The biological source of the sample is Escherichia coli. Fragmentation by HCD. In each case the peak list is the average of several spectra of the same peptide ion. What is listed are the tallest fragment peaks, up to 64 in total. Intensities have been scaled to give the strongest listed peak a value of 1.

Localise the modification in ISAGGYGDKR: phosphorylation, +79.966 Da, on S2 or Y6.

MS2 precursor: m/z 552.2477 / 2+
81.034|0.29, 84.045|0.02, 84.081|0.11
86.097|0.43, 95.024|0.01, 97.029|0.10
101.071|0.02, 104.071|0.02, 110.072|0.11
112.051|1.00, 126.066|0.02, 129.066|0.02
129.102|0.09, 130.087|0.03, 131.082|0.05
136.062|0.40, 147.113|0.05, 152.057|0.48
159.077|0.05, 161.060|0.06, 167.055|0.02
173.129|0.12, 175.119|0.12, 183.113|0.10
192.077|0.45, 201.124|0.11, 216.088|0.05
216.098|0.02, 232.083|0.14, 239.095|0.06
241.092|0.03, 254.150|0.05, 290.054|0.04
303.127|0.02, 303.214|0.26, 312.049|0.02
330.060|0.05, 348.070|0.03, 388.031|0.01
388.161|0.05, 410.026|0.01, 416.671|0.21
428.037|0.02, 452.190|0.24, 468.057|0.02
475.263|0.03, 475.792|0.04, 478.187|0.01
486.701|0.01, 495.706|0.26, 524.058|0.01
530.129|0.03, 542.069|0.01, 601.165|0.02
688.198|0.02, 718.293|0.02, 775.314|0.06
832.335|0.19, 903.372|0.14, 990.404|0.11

The modification is placed on Y6, which gives ISAGGY[+79.9663]GDKR. Y6 fits y7^2 at 416.671, y8^2 at 452.190 and y7 at 832.335; the alternative, S2, fails to.

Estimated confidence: 99%
Ion assignments:
- 175.119: y1
- 303.214: y2
- 475.263: y4
- 718.293: y5
- 775.314: y6
- 388.161: y6^2
- 832.335: y7
- 416.671: y7^2
- 903.372: y8
- 452.190: y8^2
- 990.404: y9
- 495.706: y9^2
- 201.124: b2
- 486.701: y9-18^2
- 183.113: b2-18
- 254.150: b3-18
- 173.129: a2
- 216.098: int(SAG)
- 84.081: K-17 immonium
- 86.097: L/I immonium